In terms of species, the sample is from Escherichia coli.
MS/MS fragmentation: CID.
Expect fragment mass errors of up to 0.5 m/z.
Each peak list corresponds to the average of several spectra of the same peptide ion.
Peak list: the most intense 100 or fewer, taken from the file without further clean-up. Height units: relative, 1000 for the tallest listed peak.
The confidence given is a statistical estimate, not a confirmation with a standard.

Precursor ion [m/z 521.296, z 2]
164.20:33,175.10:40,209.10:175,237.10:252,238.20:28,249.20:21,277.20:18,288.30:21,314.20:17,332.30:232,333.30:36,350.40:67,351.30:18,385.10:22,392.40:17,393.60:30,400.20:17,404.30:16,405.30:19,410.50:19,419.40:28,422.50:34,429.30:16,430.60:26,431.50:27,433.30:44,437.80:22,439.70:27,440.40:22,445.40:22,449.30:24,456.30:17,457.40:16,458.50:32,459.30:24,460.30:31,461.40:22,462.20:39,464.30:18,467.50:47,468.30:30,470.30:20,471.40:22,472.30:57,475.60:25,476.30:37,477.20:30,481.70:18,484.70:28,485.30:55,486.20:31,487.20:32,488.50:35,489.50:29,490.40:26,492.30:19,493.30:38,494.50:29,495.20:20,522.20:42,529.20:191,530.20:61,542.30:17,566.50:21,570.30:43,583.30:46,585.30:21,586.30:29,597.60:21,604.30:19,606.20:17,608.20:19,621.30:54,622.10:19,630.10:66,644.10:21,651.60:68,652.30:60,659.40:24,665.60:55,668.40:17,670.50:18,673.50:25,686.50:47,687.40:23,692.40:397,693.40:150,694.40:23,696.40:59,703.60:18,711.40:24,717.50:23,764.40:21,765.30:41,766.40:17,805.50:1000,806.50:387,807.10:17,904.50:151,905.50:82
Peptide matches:
* HVLYGPSLR 0.99
Modifications: none | Formula: C48H76N14O12 | Calculated mass: 1040.5767 Da | Matched intensity: 57% | Backbone bonds with an ion: 7 of 8 | Residues whose order the peaks leave open: P6-S7
Assignments: 175.10: y_1, 209.10: a_2, 237.10: b_2, 288.30: y_2, 332.30: b_3-H2O, 472.30: y_4, 529.20: y_5, 530.20: y_5 iso1, 570.30: b_5, 692.40: y_6, 693.40: y_6 iso1, 805.50: y_7, 806.50: y_7 iso1, 904.50: y_8, 905.50: y_8 iso1